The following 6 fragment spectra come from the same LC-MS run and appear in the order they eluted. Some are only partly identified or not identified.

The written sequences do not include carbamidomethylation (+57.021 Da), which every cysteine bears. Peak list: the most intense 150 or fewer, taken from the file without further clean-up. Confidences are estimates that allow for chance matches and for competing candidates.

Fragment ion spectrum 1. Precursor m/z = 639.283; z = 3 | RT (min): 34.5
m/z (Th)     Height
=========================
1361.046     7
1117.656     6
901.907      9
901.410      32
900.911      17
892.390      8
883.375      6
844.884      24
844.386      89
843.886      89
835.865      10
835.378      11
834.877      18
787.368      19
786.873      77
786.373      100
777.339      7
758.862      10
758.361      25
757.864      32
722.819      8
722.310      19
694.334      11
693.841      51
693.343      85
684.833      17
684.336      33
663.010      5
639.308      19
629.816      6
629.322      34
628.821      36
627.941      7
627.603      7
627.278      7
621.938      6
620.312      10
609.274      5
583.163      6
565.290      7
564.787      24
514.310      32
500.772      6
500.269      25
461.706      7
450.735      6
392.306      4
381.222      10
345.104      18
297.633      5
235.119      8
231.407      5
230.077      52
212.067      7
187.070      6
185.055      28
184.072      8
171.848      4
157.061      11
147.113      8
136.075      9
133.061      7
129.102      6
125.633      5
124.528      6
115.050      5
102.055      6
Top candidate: N(+0.98)NDGEEQEVRDDNRPK
Confidence: leaning
Not ruled out: NN(+0.98)DGEEQEVRDDNRPK (doubtful)
The fragments leave the site open.
From protein: Golgi integral membrane protein 4 (GOLIM4, O00461)
Location: 652-667
Precursor neutral mass: 1914.827 Da
Peak identities (best match): y1 at 147.113 | y4 at 514.310 | y7 2+ at 450.735 | y8 2+ at 500.269 | y9 2+ at 564.787 | y10 2+ at 628.821 | y11 2+ at 693.343 | y12 2+ at 757.864 | y13 2+ at 786.373 | y14 2+ at 843.886 | y15 2+ at 900.911 | b2 at 230.077 | b3 at 345.104 | y1-H2O at 129.102 | y10-NH3 2+ at 620.312 | y11-H2O 2+ at 684.336 | y14-H2O 2+ at 834.877 | y15-NH3 2+ at 892.390 | b2-H2O at 212.067 | int(GE) at 187.070 | immonium E at 102.055 | y8 2+ isotope at 500.772 | y9 2+ isotope at 565.290 | y10 2+ isotope at 629.322 | y11-H2O 2+ isotope at 684.833 | y11 2+ isotope at 693.841 | y12 2+ isotope at 758.361 | y12 2+ 2nd isotope at 758.862 | y13 2+ isotope at 786.873 | y13 2+ 2nd isotope at 787.368 | y14-H2O 2+ isotope at 835.378 | y14 2+ isotope at 844.386 | y14 2+ 2nd isotope at 844.884 | y15 2+ isotope at 901.410 | y15 2+ 2nd isotope at 901.907

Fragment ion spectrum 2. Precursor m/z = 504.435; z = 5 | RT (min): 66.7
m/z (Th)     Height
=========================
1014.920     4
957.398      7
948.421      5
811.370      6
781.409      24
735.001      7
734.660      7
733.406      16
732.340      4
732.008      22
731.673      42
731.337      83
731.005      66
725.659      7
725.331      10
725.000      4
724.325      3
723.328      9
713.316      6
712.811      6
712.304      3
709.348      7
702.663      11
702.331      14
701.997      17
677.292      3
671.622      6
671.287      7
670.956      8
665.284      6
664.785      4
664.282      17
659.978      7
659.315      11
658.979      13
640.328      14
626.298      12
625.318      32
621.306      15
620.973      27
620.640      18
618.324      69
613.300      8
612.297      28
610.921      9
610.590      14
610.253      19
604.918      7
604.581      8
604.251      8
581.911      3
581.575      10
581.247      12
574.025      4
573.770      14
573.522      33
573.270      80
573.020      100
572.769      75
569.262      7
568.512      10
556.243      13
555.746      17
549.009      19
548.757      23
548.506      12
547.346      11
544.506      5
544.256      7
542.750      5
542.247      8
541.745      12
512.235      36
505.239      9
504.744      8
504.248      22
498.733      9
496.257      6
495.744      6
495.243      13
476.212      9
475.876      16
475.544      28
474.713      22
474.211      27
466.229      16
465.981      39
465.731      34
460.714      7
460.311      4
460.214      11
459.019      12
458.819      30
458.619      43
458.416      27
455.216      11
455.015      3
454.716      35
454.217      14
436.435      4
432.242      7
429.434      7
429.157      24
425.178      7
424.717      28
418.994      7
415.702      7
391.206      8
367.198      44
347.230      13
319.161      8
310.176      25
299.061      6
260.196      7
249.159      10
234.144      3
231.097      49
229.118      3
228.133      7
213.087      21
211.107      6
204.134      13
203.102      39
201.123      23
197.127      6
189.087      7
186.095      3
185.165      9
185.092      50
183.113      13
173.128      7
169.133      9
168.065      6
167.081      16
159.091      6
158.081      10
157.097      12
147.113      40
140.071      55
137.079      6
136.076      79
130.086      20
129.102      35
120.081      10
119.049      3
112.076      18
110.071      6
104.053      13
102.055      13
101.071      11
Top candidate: ETPSEDDRSQSREHMGESLSLK
Confidence: fairly confident
Monoisotopic mass: 2517.1402 Da
Backbone bonds with an ion: 11 of 21
From protein: Brefeldin A-inhibited guanine nucleotide-exchange protein 3 (ARFGEF3, Q5TH69)
Location: 1959-1980
Precursor neutral mass: 2517.139 Da
Peak identities: y1 at 147.113 | y2 at 260.196 | y3 at 347.230 | y4 at 460.311 | y5 at 547.346 | y7 at 733.406 | y16 3+ at 620.640 | y17 3+ at 658.979 | y18 3+ at 701.997 | y19 3+ at 731.005 | y20 5+ at 458.416 | b2 at 231.097 | y1-H2O at 129.102 | y1-NH3 at 130.086 | b2-H2O at 213.087 | a1 at 102.055 | a2 at 203.102 | immonium Q at 101.071 | immonium M at 104.053 | immonium H at 110.071 | y20 5+ isotope at 458.619 | y20 5+ 2nd isotope at 458.819 | y20 5+ 3rd isotope at 459.019 | y16 3+ isotope at 620.973 | y16 3+ 2nd isotope at 621.306 | y17 3+ isotope at 659.315 | y18 3+ isotope at 702.331 | y18 3+ 2nd isotope at 702.663 | y19 3+ isotope at 731.337 | y19 3+ 2nd isotope at 731.673 | y19 3+ 3rd isotope at 732.008

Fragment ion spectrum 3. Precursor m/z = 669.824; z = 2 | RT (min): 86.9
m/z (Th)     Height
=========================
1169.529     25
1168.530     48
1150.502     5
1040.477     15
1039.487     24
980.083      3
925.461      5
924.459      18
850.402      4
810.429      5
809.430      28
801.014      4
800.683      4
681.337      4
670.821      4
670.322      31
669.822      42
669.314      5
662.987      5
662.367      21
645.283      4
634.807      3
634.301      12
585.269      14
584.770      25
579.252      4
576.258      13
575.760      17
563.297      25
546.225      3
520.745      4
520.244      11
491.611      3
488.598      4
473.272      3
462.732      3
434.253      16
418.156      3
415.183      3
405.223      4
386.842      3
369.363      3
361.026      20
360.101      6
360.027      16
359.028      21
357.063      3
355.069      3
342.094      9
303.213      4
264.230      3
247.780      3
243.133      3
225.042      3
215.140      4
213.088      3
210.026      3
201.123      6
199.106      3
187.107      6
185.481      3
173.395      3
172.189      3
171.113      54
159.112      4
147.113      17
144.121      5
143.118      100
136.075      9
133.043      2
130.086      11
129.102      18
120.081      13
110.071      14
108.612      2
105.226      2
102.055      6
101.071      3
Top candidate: AVEDDFVEMRK
Confidence: confident
Monoisotopic mass: 1337.6286 Da
Backbone bonds with an ion: 10 of 10
From protein: Mini-chromosome maintenance complex-binding protein (MCMBP, Q9BTE3)
Location: 572-582
Precursor neutral mass: 1337.633 Da
Peak identities: y1 at 147.113 | y2 at 303.213 | y3 at 434.253 | y4 at 563.297 | y5 at 662.367 | y6 at 809.430 | y6 2+ at 405.223 | y7 at 924.459 | y7 2+ at 462.732 | y8 at 1039.487 | y8 2+ at 520.244 | y9 at 1168.530 | y9 2+ at 584.770 | y10 2+ at 634.301 | b2 at 171.113 | b4 at 415.183 | y1-H2O at 129.102 | y1-NH3 at 130.086 | y9-H2O at 1150.502 | y9-H2O 2+ at 575.760 | a2 at 143.118 | parent 2+ at 669.822 | int(EDD-H2O) at 342.094 | int(EDD) at 360.101 | immonium E at 102.055 | immonium F at 120.081 | a2 isotope at 144.121 | y8 2+ isotope at 520.745 | y9-H2O 2+ isotope at 576.258 | y9 2+ isotope at 585.269 | y10 2+ isotope at 634.807 | parent 2+ isotope at 670.322 | parent 2+ 2nd isotope at 670.821 | y6 isotope at 810.429 | y7 isotope at 925.461 | y9 isotope at 1169.529

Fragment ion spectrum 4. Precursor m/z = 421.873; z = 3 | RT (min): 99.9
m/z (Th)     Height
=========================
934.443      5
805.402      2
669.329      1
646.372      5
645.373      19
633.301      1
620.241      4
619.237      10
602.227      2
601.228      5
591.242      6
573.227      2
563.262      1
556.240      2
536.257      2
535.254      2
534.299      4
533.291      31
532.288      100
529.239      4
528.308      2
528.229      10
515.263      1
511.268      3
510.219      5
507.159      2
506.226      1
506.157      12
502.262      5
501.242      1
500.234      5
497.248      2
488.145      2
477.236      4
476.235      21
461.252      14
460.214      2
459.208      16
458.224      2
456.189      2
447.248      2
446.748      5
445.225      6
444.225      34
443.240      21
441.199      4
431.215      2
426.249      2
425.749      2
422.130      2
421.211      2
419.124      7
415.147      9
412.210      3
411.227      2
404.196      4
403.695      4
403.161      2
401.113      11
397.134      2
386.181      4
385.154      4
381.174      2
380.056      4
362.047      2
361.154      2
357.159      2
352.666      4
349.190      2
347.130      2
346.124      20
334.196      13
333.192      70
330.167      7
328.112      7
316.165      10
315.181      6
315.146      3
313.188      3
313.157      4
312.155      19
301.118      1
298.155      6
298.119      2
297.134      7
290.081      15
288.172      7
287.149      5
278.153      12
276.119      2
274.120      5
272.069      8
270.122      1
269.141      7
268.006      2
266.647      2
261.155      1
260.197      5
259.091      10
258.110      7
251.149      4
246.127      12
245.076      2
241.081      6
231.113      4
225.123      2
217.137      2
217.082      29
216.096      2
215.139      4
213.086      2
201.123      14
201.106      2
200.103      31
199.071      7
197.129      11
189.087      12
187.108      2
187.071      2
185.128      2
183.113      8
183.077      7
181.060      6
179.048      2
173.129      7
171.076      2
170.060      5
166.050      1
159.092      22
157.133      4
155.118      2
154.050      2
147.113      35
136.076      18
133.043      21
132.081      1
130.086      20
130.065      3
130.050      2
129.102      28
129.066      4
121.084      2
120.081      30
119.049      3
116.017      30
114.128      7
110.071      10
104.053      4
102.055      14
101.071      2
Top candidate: ISEECIAQWK
Confidence: confident
Monoisotopic mass: 1262.5965 Da
Backbone bonds with an ion: 8 of 9
From protein: Tyrosine--tRNA ligase, cytoplasmic (YARS1, P54577)
Location: 497-506
Precursor neutral mass: 1262.597 Da
Peak identities: y1 at 147.113 | y2 at 333.192 | y3 at 461.252 | y4 at 532.288 | y4 2+ at 266.647 | y5 at 645.373 | y6 at 805.402 | y7 at 934.443 | b2 at 201.123 | b3 at 330.167 | b4 at 459.208 | b5 at 619.237 | y1-H2O at 129.102 | y1-NH3 at 130.086 | y2-H2O at 315.181 | y2-NH3 at 316.165 | y3-H2O at 443.240 | y3-NH3 at 444.225 | y4-NH3 at 515.263 | b2-H2O at 183.113 | b3-H2O at 312.155 | b4-H2O at 441.199 | b5-H2O at 601.228 | a2 at 173.129 | a4 at 431.215 | a5 at 591.242 | int(IA-CO) at 157.133 | int(IA) at 185.128 | int(SE-CO) at 189.087 | int(SE-H2O) at 199.071 | int(AQ) at 200.103 | int(SE) at 217.082 | int(EE-H2O) at 241.081 | int(CI-CO) at 246.127 | int(EE) at 259.091 | int(EC-H2O) at 272.069 | int(CI) at 274.120 | int(QW-CO) at 287.149 | int(EC) at 290.081 | int(IAQ) at 313.188 | int(QW) at 315.146 | int(SEE-H2O) at 328.112 | int(SEE) at 346.124 | int(ECI-H2O) at 385.154 | int(AQW) at 386.181 | int(EEC-H2O) at 401.113 | int(ECI) at 403.161 | int(EEC) at 419.124 | int(SEEC) at 506.157 | immonium Q at 101.071 | immonium E at 102.055 | immonium C(cam) at 133.043 | immonium W at 159.092 | int(AQ) isotope at 201.106 | b3-H2O isotope at 313.157 | y2 isotope at 334.196 | int(SEE) isotope at 347.130 | y3-NH3 isotope at 445.225 | b4 isotope at 460.214 | int(SEEC) isotope at 507.159 | y4 isotope at 533.291 | y4 2nd isotope at 534.299 | b5-H2O isotope at 602.227 | b5 isotope at 620.241 | y5 isotope at 646.372

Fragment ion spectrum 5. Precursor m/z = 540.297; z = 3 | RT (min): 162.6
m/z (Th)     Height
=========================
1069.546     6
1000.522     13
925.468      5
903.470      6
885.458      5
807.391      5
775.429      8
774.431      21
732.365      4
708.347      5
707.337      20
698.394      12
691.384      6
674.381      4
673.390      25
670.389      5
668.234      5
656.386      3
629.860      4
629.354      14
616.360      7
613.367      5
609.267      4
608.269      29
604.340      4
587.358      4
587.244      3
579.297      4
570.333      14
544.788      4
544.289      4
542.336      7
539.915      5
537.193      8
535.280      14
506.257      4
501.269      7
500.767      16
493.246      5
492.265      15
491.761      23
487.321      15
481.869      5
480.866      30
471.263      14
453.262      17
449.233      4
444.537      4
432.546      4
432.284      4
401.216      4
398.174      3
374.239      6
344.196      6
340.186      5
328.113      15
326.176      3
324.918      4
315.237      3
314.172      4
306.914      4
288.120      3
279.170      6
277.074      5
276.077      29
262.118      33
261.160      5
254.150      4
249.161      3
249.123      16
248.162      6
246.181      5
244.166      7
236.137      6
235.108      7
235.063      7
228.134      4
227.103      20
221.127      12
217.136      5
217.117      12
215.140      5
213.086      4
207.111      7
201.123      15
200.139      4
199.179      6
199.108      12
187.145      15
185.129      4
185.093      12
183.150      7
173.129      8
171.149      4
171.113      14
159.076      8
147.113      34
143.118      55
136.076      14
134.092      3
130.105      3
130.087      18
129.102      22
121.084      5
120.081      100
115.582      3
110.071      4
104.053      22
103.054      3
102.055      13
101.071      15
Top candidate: GLFTISPETGEIQVK
Confidence: confident
Monoisotopic mass: 1617.8614 Da
Backbone bonds with an ion: 11 of 14
From protein: Protocadherin-1 (PCDH1, Q08174)
Location: 553-567
Precursor neutral mass: 1617.869 Da
Peak identities: y1 at 147.113 | y2 at 246.181 | y3 at 374.239 | y4 at 487.321 | y4 2+ at 244.166 | y5 at 616.360 | y6 at 673.390 | y7 at 774.431 | y8 at 903.470 | y9 at 1000.522 | y9 2+ at 500.767 | y10 2+ at 544.289 | b2 at 171.113 | y1-H2O at 129.102 | y1-NH3 at 130.087 | y8-H2O at 885.458 | y9-H2O 2+ at 491.761 | y10-H2O at 1069.546 | y10-H2O 2+ at 535.280 | b4-H2O at 401.216 | b7-H2O at 698.394 | a2 at 143.118 | int(ETG) at 288.120 | immonium Q at 101.071 | immonium E at 102.055 | immonium F at 120.081 | immonium F isotope at 121.084 | y1-H2O isotope at 130.105 | y9-H2O 2+ isotope at 492.265 | y9 2+ isotope at 501.269 | y10 2+ isotope at 544.788 | y7 isotope at 775.429

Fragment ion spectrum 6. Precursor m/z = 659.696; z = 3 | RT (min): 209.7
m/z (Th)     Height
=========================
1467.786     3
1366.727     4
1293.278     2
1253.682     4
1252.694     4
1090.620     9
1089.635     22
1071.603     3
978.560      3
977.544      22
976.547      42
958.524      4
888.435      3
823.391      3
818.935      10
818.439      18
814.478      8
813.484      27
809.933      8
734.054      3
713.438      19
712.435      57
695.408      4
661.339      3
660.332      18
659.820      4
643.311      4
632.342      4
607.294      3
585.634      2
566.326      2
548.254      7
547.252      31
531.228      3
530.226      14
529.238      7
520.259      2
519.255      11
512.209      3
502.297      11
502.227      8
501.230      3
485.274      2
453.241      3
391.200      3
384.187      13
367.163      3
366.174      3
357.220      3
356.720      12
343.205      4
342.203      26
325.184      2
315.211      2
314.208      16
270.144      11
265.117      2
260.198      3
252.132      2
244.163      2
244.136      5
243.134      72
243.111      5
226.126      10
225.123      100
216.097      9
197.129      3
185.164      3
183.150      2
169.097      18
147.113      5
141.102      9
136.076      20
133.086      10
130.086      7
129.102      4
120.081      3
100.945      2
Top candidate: (+42.01)-SLVPATNYIYTPLNQLK
Confidence: confident
Monoisotopic mass: 1976.0619 Da
Backbone bonds with an ion: 12 of 16
From protein: Protection of telomeres protein 1 (POT1, Q9NUX5)
Location: 2-18
Precursor neutral mass: 1976.066 Da
Peak identities: y1 at 147.113 | y2 at 260.198 | y4 at 502.297 | y6 at 712.435 | y6 2+ at 356.720 | y7 at 813.484 | y8 at 976.547 | y9 at 1089.635 | y10 at 1252.694 | y11 at 1366.727 | y12 at 1467.786 | y14 2+ at 818.439 | b2 at 243.134 | b3 at 342.203 | b8 at 888.435 | y1-H2O at 129.102 | y1-NH3 at 130.086 | y4-NH3 at 485.274 | y6-NH3 at 695.408 | y8-H2O at 958.524 | y14-NH3 2+ at 809.933 | b2-H2O at 225.123 | a3 at 314.208 | int(PA-CO) at 141.102 | int(PA) at 169.097 | int(VP) at 197.129 | int(TN) at 216.097 | int(NQ) at 243.111 | int(PAT-H2O) at 252.132 | int(YT) at 265.117 | int(PAT) at 270.144 | int(PLN) at 325.184 | int(PATN) at 384.187 | int(NYI) at 391.200 | int(PATNY) at 547.252 | int(PLNQL) at 566.326 | int(PATNYI) at 660.332 | immonium Y at 136.076 | b2-H2O isotope at 226.126 | b2 isotope at 244.136 | a3 isotope at 315.211 | b3 isotope at 343.205 | y6 2+ isotope at 357.220 | int(PATNY) isotope at 548.254 | int(PATNYI) isotope at 661.339 | y6 isotope at 713.438 | y14 2+ isotope at 818.935 | y8 isotope at 977.544

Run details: Sampled organism(s): Homo sapiens. Experimental condition: material: colorectal tissue, microdissected cells (FFPE); clinical group: adenoma. Digest: trypsin. How were the ions fragmented? By HCD.